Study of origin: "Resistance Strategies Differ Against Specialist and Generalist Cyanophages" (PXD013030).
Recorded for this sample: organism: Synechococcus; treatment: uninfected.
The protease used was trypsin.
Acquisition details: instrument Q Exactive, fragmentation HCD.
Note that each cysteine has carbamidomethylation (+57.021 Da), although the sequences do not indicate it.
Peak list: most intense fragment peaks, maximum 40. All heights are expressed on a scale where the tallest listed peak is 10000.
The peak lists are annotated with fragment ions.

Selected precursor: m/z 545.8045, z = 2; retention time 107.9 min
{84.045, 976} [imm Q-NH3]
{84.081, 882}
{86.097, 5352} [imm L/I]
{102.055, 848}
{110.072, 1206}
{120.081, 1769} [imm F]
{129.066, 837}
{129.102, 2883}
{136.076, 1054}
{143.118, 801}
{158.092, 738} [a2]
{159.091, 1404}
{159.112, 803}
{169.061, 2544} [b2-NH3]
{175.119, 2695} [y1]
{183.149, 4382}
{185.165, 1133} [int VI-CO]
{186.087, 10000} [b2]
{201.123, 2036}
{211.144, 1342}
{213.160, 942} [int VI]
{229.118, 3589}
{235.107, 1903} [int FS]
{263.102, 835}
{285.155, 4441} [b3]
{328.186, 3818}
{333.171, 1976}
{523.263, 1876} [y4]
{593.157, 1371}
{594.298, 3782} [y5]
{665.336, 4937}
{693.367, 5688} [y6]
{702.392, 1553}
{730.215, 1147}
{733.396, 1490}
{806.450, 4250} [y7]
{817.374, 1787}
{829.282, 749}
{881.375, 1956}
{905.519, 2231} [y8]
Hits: {"GQVIVAFSNR": "near certain, 99%"}
Modified residues: none; Monoisotopic mass: 1089.5931 Da; Precursor mass error: +1.2 ppm; Bond coverage: 6 of 9; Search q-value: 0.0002; Order not fixed by the main ion series: G1-Q2, F7-N9